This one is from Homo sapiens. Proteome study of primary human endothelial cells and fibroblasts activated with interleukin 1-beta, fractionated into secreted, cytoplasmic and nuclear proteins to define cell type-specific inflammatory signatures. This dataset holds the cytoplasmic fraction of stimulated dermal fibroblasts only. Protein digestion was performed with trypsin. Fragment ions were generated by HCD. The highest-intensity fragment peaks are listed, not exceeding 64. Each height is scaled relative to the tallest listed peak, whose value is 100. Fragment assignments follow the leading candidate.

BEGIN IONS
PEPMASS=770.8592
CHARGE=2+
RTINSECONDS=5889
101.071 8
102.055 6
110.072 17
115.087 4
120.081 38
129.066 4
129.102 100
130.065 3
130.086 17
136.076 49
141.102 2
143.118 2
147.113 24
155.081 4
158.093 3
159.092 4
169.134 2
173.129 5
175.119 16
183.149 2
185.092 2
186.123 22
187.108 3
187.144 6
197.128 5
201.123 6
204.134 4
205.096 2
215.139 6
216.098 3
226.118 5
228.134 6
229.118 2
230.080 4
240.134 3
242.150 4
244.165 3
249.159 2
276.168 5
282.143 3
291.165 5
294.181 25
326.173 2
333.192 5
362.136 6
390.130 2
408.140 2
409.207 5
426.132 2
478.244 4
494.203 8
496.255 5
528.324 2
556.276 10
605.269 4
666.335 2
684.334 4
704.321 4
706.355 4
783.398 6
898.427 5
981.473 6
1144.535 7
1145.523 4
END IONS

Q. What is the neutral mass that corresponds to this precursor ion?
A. Applying (m/z − 1.00728) × 2 yields 1539.704 Da.

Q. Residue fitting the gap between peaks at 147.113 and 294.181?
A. The residue matching the gap of 147.068 is phenylalanine (F), residue mass 147.068.

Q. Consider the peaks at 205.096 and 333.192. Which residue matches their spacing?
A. The separation is 128.096, consistent with lysine (K) at residue mass 128.095.

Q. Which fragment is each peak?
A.
- y(1) +K, 147.113
- y(2) +F, 294.181
- y(3) +D, 409.207
- y(4) +F, 556.276
- y(5) +Q, 684.334
- y(6) +V, 783.398
- y(7) +D, 898.427
- b(2) +FG, 205.096
- b(3) +K, 333.192
- b(4) +Y, 496.255
- y(1)-H2O, 129.102
- y(1)-NH3, 130.086
- y(2)-H2O, 276.168
- y(8)-CH4SO, 981.473
- y(9)-CH4SO, 1144.535
- b(4)-H2O, 478.244
- int. M(ox)DV, 362.136
- int. YM(ox)D, 426.132
- imm(Q), 101.071
- imm(F), 120.081
- imm(Y), 136.076

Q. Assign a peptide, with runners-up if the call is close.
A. FGKYM(ox)DVQFDFK, good or FGKYM(ox)DINFDFK, speculative
Different peptides fit this precursor.